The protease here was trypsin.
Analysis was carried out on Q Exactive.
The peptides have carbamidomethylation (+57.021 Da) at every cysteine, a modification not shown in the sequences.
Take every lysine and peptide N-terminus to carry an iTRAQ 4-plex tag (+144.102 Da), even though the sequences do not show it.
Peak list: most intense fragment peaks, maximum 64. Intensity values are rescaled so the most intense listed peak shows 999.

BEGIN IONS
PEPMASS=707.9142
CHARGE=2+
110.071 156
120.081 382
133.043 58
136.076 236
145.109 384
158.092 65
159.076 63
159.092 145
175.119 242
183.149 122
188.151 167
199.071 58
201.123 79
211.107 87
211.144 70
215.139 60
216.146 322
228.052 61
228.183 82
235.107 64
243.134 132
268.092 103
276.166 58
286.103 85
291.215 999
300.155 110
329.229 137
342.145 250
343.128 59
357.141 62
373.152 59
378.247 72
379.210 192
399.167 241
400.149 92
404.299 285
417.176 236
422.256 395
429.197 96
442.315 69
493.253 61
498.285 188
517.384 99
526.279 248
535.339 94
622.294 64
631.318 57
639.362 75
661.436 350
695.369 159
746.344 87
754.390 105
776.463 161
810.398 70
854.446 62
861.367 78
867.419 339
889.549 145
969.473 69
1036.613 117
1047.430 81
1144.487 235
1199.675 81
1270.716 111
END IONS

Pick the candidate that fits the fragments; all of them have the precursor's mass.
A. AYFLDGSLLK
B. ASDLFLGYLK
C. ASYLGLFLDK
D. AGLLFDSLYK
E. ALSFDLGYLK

Option: A; peptide: AYFLDGSLLK.

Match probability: 0.99
Annotation: 120.081 [imm. F] | 136.076 [imm. Y] | 145.109 [whole tag] | 188.151 [a1] | 201.123 [internal-SL] | 216.146 [b1] | 291.215 [y1] | 379.210 [b2] | 404.299 [y2] | 498.285 [a3] | 517.384 [y3] | 526.279 [b3] | 639.362 [b4] | 661.436 [y5] | 754.390 [b5] | 776.463 [y6] | 889.549 [y7] | 1036.613 [y8] | 1199.675 [y9]